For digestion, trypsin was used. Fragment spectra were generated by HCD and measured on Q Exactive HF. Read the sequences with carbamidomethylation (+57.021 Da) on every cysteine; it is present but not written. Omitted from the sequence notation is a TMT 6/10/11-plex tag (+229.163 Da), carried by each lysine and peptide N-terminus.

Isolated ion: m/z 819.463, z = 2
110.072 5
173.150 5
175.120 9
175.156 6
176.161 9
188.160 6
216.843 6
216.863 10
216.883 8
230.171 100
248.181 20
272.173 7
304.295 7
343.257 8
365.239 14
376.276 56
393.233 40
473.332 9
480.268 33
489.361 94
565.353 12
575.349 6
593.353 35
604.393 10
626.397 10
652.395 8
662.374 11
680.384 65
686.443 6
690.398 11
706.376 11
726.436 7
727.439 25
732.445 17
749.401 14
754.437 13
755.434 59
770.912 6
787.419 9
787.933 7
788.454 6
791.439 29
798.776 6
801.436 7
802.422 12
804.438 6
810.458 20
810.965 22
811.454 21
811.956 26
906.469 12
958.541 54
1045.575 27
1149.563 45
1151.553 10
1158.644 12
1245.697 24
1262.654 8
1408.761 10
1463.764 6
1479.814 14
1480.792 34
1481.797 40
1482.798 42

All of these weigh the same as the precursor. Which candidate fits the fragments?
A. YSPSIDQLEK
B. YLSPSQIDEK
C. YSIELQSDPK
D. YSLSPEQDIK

Option: D; peptide: YSLSPEQDIK. In terms of matched b and y ions, the counts are 6 for A, 7 for B, 9 for C and 15 for D.

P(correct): 99%
Annotation: 230.171 is tag ion; 489.361 is y(2)+; 680.384 is b(4)+; 376.276 is y(1)+; 958.541 is y(6)+; 1149.563 is b(8)+; 393.233 is b(1)+; 593.353 is b(3)+; 480.268 is b(2)+; 1045.575 is y(7)+; 1245.697 is y(9)+; 810.965 is parent-H2O++ M+1; 810.458 is parent-H2O++; 732.445 is y(4)+; 365.239 is a(1)+; 565.353 is a(3)+; 906.469 is b(6)+; 1158.644 is y(8)+; 662.374 is b(4)-H2O+; 604.393 is y(3)+; 1262.654 is b(9)+; 575.349 is b(3)-H2O+